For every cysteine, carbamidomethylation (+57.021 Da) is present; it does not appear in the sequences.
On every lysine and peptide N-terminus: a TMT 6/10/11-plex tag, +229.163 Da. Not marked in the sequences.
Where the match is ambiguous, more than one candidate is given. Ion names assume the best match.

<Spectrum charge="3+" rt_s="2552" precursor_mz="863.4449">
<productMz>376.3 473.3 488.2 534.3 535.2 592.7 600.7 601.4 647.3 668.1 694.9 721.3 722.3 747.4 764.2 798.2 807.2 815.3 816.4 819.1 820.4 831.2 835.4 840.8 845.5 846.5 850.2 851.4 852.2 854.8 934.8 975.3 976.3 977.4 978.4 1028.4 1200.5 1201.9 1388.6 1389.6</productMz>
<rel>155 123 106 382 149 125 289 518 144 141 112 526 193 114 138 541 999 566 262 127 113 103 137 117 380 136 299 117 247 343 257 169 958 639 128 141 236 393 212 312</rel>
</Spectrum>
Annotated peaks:
376.3,y1
488.2,y7++
534.3,y3
535.2,y3 isotope
600.7,y10++
647.3,y4
694.9,b14++
721.3,b5
722.3,b5 isotope
807.2,b17++ or y16++
815.3,y6
816.4,y6 isotope
934.8,y19++
975.3,y7
976.3,b8
977.4,b8 isotope
1028.4,y8-H2O or b21++
1200.5,y10
1388.6,b14
Likeliest peptide: SFGAEPSAPGGGGSPGACPALGTK (prob. 90%)
Mods: only the fixed ones | Monoisotopic mass: 2587.3106 Da | Error: +0.9 ppm | Matched intensity: 58% | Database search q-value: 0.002 | Observed mass: 2587.313 Da | Residues the ladder does not order: S1-E5, P6-A8, P9-S14, P15-A17, P19-A20, G22-T23

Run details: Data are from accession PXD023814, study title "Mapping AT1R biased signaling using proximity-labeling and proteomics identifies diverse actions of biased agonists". Taxonomy: Homo sapiens. Sample conditions: material: cells (streptavidin-enriched proximity-labeled proteins); genotype: doxycycline-inducible AT1R-APEX overexpression; extract: biotin-streptavidin enrichment; method: TMT multiplexed labeling, Orbitrap. Peptides were produced with trypsin as the protease. Fragmentation was done with CID. The fragment scans are low resolution (about ±0.5 m/z).